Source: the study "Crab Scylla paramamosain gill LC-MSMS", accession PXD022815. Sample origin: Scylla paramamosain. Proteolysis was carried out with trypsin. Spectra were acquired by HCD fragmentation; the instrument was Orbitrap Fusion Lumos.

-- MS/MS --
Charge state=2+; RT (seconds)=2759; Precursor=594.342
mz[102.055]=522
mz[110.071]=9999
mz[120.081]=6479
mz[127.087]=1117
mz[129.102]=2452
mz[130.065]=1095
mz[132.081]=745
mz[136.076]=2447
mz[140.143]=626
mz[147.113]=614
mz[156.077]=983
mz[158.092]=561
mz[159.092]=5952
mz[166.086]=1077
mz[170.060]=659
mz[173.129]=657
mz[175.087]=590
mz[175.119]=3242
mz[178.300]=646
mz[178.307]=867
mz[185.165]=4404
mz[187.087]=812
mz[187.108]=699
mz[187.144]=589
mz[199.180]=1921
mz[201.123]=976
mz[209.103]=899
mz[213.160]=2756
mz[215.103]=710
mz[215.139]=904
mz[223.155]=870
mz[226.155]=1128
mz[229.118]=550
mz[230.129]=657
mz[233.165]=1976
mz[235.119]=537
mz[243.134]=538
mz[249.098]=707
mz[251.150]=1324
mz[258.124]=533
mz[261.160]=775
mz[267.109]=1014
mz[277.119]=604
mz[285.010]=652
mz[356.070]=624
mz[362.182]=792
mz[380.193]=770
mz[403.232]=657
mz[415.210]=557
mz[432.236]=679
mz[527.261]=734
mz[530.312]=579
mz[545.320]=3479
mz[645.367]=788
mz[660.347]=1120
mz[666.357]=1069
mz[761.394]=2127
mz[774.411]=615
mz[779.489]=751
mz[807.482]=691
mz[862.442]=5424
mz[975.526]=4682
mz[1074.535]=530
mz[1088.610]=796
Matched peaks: y1 175.119, y3 432.236, y4 545.320, y5 660.347, y6 761.394, y7 862.442, y8 975.526, y9 1088.610, b2 213.160, y1-NH3 158.092, y3-NH3 415.210, a2 185.165, immonium W 159.092
Sequence: VLITTDIWAR (confident, 99%)
Modifications: none
Elemental formula: C55H90N14O15
Calculated mass: 1186.6710 Da
Bond coverage: 8 of 9
Protein match: RNA helicase (O3P69_017463, A0AAW0TVV4)
Species: Scylla paramamosain
Observed mass: 1186.669 Da
Order taken from the database: W8-A9